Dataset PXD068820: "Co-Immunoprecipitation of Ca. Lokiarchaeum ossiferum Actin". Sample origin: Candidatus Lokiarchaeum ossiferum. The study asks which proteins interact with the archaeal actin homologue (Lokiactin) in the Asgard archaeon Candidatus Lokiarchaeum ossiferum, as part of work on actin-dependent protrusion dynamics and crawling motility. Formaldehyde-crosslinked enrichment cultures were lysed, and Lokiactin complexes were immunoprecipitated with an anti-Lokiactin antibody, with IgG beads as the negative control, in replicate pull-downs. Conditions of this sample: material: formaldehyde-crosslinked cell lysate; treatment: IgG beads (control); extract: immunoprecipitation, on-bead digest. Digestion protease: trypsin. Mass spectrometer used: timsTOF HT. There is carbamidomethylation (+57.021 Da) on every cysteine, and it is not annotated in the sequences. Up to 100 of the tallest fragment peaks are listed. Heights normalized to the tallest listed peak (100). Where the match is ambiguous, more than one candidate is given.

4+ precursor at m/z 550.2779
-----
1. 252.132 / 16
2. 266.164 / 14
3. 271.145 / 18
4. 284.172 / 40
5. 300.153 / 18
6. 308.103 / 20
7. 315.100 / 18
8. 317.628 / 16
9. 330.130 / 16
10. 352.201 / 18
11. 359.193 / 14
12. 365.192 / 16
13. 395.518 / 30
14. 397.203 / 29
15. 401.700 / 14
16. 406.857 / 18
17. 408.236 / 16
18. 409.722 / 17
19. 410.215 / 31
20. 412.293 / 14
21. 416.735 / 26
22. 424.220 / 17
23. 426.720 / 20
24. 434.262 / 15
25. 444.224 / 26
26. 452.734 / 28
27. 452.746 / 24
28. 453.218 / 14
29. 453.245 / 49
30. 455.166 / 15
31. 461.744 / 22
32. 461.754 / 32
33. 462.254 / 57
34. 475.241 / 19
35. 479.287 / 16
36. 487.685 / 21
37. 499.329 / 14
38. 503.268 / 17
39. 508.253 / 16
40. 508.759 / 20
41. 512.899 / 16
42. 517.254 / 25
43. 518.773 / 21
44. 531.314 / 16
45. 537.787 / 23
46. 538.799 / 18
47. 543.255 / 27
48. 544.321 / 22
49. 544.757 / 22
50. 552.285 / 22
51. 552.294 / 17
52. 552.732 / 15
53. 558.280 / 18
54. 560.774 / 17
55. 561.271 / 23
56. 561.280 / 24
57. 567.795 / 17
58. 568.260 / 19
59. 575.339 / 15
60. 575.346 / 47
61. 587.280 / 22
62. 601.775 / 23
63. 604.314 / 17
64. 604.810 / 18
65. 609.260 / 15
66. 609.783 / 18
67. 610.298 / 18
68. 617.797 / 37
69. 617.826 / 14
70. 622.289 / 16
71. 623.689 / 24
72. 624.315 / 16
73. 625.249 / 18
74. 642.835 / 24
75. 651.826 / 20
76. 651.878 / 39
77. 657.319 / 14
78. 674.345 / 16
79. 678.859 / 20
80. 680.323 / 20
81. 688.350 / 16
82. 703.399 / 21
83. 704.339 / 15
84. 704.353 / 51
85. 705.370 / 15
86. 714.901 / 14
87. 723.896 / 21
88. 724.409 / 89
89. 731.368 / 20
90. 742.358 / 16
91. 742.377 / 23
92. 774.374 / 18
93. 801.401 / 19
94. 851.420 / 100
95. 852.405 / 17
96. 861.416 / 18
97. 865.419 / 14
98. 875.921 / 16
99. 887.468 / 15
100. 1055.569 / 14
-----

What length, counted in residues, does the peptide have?
It has 18 residues.

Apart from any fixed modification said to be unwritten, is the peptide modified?
None to report.

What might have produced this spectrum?
RPAHLQDSQSNIFCFIHK 0.99

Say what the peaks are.
mz,ion
284.172,y_2
544.321,y_4
704.353,y_5
851.420,y_6
462.254,b_4
575.339,b_5
703.399,b_6
352.201,b_6++
409.722,b_7++
517.254,b_9++
560.774,b_10++
617.797,b_11++
674.345,b_12++
801.401,b_7-NH3
444.224,b_8-H2O++
508.253,b_9-H2O++
434.262,a_4
568.260,IFCF internal
508.759,b_9-H2O++ iso1
561.271,b_10++ iso1

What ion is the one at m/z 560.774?
Peak m/z 560.774 -> b_10++: the first 10 residues (RPAHLQDSQS), charge 2+.